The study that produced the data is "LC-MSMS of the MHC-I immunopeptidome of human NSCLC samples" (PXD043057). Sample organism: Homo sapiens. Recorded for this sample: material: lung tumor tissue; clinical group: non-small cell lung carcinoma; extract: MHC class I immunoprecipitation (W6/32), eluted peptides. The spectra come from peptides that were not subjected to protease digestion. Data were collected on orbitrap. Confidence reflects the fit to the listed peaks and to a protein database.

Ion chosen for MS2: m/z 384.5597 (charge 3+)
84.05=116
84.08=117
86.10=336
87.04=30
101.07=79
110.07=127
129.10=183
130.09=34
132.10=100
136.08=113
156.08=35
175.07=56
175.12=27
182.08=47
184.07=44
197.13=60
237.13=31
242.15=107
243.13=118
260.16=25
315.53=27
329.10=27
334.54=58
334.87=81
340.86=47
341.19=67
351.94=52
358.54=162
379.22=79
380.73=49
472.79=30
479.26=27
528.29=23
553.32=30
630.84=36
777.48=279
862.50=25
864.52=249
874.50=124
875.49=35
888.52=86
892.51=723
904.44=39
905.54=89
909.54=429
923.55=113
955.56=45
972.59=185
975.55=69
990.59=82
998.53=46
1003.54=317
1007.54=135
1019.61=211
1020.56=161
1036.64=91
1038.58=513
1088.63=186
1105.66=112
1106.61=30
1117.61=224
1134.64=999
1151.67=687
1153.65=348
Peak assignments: 132.10 y1+ +L, 260.16 y2+ +Q, 1036.64 y8+, 528.29 b4+, 892.51 b7+ +KVH, 1020.56 b8+ +Q, 242.15 y2-H2O+, 243.13 y2-NH3+, 479.26 y4-NH3+, 1019.61 y8-NH3+, 874.50 b7-H2O+, 875.49 b7-NH3+, 1003.54 b8-NH3+, 864.52 a7+, 1151.67 parent+, 84.05 imm(Q-NH3), 84.08 imm(K-NH3), 86.10 imm(L/I), 101.07 imm(Q), 110.07 imm(H)
Call: DQRKKVHQL
Match confidence: secure
Precursor mass error: +0.2 ppm
Backbone bonds with an ion: 4 of 8
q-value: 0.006
From protein: Serine/threonine-protein kinase PRP4 homolog (PRP4K, Q13523)
Precursor neutral mass: 1150.657 Da
Residues the ladder does not order: Q2-K4, K5-H7